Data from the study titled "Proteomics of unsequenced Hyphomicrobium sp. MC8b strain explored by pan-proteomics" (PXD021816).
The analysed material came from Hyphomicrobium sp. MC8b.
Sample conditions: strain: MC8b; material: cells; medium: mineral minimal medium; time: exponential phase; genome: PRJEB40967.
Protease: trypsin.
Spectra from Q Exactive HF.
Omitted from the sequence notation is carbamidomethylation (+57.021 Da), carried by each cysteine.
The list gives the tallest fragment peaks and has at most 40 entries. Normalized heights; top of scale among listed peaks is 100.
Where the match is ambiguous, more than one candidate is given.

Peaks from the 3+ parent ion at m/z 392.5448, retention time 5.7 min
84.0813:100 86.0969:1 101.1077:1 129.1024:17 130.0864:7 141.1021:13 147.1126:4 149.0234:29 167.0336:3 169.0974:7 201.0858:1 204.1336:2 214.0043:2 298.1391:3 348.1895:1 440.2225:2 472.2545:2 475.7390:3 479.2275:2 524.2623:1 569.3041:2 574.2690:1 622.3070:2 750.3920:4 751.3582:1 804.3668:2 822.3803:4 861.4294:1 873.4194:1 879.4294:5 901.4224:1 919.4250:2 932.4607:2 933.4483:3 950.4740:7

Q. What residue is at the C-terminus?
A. Residue: lysine (K).

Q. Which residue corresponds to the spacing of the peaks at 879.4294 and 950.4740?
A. A residue mass of 71.0371, that of alanine (A), matches the observed gap of 71.0446.

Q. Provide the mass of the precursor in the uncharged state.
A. Mass (neutral) 1174.613 Da, computed as (m/z − 1.00728) × 3.

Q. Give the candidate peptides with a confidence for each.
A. KPAEVRM[Oxidation]GSGK - 99%

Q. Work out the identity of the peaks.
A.
84.0813,Imm-K-NH3
101.1077,a1
129.1024,y1-H2O
130.0864,y1-NH3
147.1126,y1
204.1336,y2
348.1895,y4
440.2225,y8++
475.7390,y9++
524.2623,y10++
750.3920,y7
861.4294,y8-H2O
879.4294,y8
932.4607,y9-H2O
933.4483,y9-NH3
950.4740,y9

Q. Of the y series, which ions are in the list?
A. y1, y2, y4, y7, y8, y9 and y10.

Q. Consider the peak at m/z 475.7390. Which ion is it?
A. That's y9++ at m/z 475.7390, in other words the last 9 residues (AEVRMGSGK), charge 2+.